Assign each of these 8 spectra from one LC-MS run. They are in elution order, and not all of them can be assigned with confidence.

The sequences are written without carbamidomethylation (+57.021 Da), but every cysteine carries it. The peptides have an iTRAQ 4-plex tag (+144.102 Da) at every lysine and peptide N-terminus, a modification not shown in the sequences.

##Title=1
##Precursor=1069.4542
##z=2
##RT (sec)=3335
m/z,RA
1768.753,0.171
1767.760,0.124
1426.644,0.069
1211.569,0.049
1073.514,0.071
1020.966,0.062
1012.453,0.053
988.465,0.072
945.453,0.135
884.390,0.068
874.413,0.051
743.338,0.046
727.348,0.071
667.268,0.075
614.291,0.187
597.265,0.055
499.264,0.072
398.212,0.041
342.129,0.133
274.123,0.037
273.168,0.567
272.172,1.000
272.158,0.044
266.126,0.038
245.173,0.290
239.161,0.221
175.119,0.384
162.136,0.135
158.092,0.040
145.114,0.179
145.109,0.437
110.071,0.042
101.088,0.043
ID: QPEDESHQAFSQNGS[Phospho]PR
Certainty: high, 98%
Competing matches: none
Species: Mus musculus
What each peak is: 110.071 = Imm-H, 145.109 = tag ion, 158.092 = y1-NH3, 175.119 = y1, 245.173 = a1, 266.126 = HQ internal, 272.172 = y2, 273.168 = b1, 342.129 = PED internal, 398.212 = y4-H3PO4, 499.264 = b3, 597.265 = b4-NH3, 614.291 = b4, 727.348 = y7-H3PO4, 743.338 = b5, 874.413 = y8-H3PO4, 884.390 = y16-H3PO4 2+, 945.453 = y9-H3PO4, 1073.514 = y10-H3PO4, 1426.644 = y13-H3PO4, 1767.760 = y16-H3PO4, 1768.753 = b15-H3PO4

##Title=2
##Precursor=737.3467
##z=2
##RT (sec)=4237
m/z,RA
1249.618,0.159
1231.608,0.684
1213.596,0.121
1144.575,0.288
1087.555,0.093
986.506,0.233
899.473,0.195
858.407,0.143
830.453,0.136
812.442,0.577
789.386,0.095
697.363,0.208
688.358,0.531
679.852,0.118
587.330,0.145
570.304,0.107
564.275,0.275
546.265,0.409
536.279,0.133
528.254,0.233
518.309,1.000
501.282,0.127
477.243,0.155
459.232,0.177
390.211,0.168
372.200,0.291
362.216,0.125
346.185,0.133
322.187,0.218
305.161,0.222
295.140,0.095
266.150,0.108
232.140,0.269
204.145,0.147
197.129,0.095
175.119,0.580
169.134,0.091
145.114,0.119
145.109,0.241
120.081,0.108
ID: SGTSSPQS[Phospho]PVFR
Certainty: high, 99%
Competing matches: none
Species: Mus musculus
What each peak is: 120.081 = Imm-F, 145.109 = tag ion, 169.134 = PV-CO internal, 175.119 = y1, 197.129 = PV internal, 204.145 = a1, 232.140 = b1, 305.161 = y2-NH3, 322.187 = y2, 362.216 = a3, 372.200 = b3-H2O, 390.211 = b3, 459.232 = b4-H2O, 477.243 = b4, 501.282 = y4-NH3, 518.309 = y4, 536.279 = a5, 546.265 = b5-H2O, 564.275 = b5, 587.330 = y5-H3PO4, 688.358 = precursor-H3PO4 2+, 789.386 = b7, 812.442 = y7-H3PO4, 858.407 = b8-H3PO4, 899.473 = y8-H3PO4, 986.506 = y9-H3PO4, 1087.555 = y10-H3PO4, 1144.575 = y11-H3PO4

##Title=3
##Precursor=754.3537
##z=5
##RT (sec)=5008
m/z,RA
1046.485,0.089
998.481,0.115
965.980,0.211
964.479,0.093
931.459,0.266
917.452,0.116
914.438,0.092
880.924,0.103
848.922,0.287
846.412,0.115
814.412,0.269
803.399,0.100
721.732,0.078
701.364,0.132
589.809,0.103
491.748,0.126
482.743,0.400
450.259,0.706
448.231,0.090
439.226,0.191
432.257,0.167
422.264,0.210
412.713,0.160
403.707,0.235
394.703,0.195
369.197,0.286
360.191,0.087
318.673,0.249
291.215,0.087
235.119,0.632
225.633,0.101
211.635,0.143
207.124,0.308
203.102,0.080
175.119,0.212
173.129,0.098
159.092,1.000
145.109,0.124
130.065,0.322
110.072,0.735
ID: APHWTSASLTEAAAHPHS[Phospho]PEM[Oxidation]KDQGGAGEGLSR
Certainty: medium, 65%
Competing matches: APHWTSAS[Phospho]LTEAAAHPHSPEM[Oxidation]KDQGGAGEGLSR - very low, 15%; APHWTSASLT[Phospho]EAAAHPHSPEM[Oxidation]KDQGGAGEGLSR - very low, 5%
Species: Mus musculus
What each peak is (best match): 110.072 = Imm-H, 145.109 = tag ion, 159.092 = Imm-W, 175.119 = y1, 207.124 = PH-CO internal, 225.633 = b3 2+, 235.119 = PH internal, 318.673 = b4 2+, 360.191 = b5-H2O 2+, 369.197 = b5 2+, 403.707 = b6-H2O 2+, 412.713 = b6 2+, 422.264 = a3, 432.257 = y4, 439.226 = b7-H2O 2+, 448.231 = b7 2+, 450.259 = b3, 482.743 = b8-H2O 2+, 491.748 = b8 2+, 589.809 = b10-H2O 2+, 803.399 = y9, 814.412 = y15-CH4SO 2+, 846.412 = y15 2+, 880.924 = y16-H3PO4 2+, 914.438 = y10-NH3, 931.459 = y10, 964.479 = b8-H2O, 1046.485 = y11

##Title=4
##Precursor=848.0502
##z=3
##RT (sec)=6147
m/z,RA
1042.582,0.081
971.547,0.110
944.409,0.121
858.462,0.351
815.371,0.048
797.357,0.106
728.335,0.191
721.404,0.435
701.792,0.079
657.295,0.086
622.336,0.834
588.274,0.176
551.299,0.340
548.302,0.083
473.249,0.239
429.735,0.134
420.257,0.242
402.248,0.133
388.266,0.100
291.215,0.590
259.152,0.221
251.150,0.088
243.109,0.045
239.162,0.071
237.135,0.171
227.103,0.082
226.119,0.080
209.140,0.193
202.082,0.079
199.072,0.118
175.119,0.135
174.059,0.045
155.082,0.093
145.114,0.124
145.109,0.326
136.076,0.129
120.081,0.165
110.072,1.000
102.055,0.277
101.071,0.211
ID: NVDDS[Phospho]ASEESNQALHVAMEK
Certainty: fairly high, 85%
Competing matches: NVDDSAS[Phospho]EESNQALHVAMEK - very low, 10%
Species: Mus musculus
What each peak is (best match): 101.071 = Imm-Q, 102.055 = Imm-E, 110.072 = Imm-H, 145.109 = tag ion, 202.082 = SN internal, 209.140 = HV-CO internal, 237.135 = HV internal, 243.109 = NQ internal, 251.150 = LH internal, 259.152 = b1, 291.215 = y1, 402.248 = y2-H2O, 420.257 = y2, 429.735 = y6 2+, 473.249 = b3, 551.299 = y3, 588.274 = b4, 622.336 = y4, 657.295 = b5-H3PO4, 721.404 = y5, 728.335 = b6-H3PO4, 815.371 = b7-H3PO4, 858.462 = y6, 944.409 = b8-H3PO4, 971.547 = y7, 1042.582 = y8

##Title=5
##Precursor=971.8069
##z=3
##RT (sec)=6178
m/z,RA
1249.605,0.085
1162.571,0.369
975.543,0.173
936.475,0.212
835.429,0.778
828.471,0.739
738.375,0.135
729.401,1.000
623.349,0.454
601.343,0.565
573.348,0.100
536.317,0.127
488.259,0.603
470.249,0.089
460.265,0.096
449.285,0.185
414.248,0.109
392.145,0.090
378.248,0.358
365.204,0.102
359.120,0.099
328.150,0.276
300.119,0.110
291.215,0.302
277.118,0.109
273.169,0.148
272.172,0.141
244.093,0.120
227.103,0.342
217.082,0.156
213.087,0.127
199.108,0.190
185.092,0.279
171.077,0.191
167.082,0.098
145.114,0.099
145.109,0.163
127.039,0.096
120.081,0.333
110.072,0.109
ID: QSQIQVFEDGADTTSPETPDSSASK
Certainty: fairly high, 90%
Competing matches: none
Species: Mus musculus
What each peak is: 120.081 = Imm-F, 145.109 = tag ion, 167.082 = SP-H2O internal, 185.092 = SP internal, 199.108 = TP internal, 213.087 = PD internal, 217.082 = DT internal, 227.103 = PE internal, 244.093 = DGA internal, 273.169 = b1, 277.118 = FE internal, 291.215 = y1, 300.119 = PDS internal, 328.150 = PET internal, 359.120 = DGAD internal, 378.248 = y2, 392.145 = FED internal, 449.285 = y3, 460.265 = a3, 470.249 = b3-H2O, 488.259 = b3, 536.317 = y4, 573.348 = a4, 601.343 = b4, 623.349 = y5, 729.401 = b5, 738.375 = y6, 828.471 = b6, 835.429 = y7, 936.475 = y8, 975.543 = b7, 1162.571 = y10, 1249.605 = y11

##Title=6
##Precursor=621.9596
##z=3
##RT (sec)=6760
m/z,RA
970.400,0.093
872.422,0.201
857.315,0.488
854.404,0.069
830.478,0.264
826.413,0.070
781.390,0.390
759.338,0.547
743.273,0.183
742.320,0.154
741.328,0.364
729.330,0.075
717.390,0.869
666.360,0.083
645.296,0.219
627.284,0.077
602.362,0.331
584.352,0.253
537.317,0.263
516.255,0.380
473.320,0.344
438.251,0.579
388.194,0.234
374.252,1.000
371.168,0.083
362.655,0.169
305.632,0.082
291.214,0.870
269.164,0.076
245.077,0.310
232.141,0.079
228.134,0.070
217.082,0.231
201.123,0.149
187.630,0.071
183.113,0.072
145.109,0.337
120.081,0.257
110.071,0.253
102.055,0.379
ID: SSS[Phospho]QENLLDEVM[Oxidation]K
Certainty: low, 60%
Competing matches: SS[Phospho]SQENLLDEVM[Oxidation]K - low, 40%
Species: Mus musculus
What each peak is (best match): 102.055 = Imm-E, 145.109 = tag ion, 217.082 = DE-CO internal, 228.134 = NL internal, 232.141 = b1, 245.077 = DE internal, 269.164 = y3 2+, 291.214 = y1, 374.252 = y2-CH4SO, 388.194 = b3-H3PO4, 438.251 = y2, 473.320 = y3-CH4SO, 516.255 = b4-H3PO4, 537.317 = y3, 602.362 = y4-CH4SO, 645.296 = b5-H3PO4, 666.360 = y4, 717.390 = y5-CH4SO, 743.273 = b5, 759.338 = b6-H3PO4, 781.390 = y5, 830.478 = y6-CH4SO, 857.315 = b6, 872.422 = b7-H3PO4, 970.400 = b7

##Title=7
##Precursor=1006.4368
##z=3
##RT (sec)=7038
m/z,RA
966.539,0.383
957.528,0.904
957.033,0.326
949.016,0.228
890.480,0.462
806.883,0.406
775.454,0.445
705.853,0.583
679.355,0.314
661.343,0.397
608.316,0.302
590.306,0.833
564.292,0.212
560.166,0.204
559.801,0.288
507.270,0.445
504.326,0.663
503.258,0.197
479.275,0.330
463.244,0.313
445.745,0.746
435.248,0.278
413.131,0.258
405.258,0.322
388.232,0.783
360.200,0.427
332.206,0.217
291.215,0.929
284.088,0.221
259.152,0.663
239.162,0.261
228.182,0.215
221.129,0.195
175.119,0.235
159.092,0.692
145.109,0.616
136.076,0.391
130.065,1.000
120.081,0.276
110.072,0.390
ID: NTFTAWS[Phospho]EEDSDYEIDDRDVNK
Certainty: fairly high, 95%
Competing matches: none
Species: Mus musculus
What each peak is: 120.081 = Imm-F, 136.076 = Imm-Y, 145.109 = tag ion, 159.092 = Imm-W, 259.152 = b1, 291.215 = y1, 332.206 = a2, 360.200 = b2, 388.232 = y5 2+, 405.258 = y2, 445.745 = y6 2+, 479.275 = a3, 503.258 = y7 2+, 504.326 = y3, 507.270 = b3, 559.801 = y8 2+, 590.306 = b4-H2O, 608.316 = b4, 661.343 = b5-H2O, 679.355 = b5, 705.853 = y10 2+, 775.454 = y5, 806.883 = y12 2+, 890.480 = y6

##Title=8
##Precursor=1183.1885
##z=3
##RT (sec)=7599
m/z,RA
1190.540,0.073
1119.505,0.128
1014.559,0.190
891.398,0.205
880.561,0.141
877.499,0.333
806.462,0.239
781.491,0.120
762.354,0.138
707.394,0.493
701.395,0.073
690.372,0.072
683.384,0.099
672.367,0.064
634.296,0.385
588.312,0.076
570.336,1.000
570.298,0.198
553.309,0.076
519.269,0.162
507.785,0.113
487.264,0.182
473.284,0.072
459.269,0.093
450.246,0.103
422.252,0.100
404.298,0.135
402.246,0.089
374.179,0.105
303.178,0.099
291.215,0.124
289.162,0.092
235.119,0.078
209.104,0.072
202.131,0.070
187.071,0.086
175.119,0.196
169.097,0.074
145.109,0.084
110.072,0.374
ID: GTFS[Phospho]DQELDAQSLDDEDDSLQHAVHPALNR
Certainty: fairly high, 90%
Competing matches: none
Species: Mus musculus
What each peak is: 110.072 = Imm-H, 145.109 = tag ion, 169.097 = PA internal, 175.119 = y1, 187.071 = DA internal, 202.131 = b1, 209.104 = HA internal, 235.119 = HP internal, 289.162 = y2, 303.178 = b2, 402.246 = y3, 422.252 = a3, 450.246 = b3, 473.284 = y4, 507.785 = y9 2+, 519.269 = b4-H3PO4, 553.309 = y5-NH3, 570.336 = y5, 634.296 = b5-H3PO4, 690.372 = y6-NH3, 707.394 = y6, 762.354 = b6-H3PO4, 806.462 = y7, 877.499 = y8, 891.398 = b7-H3PO4, 1014.559 = y9, 1119.505 = b9-H3PO4, 1190.540 = b10-H3PO4

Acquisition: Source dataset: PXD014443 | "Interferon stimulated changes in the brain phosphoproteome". Taxonomy: Mus musculus. Sample details: material: primary astrocytes; extract: singly phosphorylated peptides; fraction: 2. Digestion: trypsin. For these measurements the instrument was Q Exactive.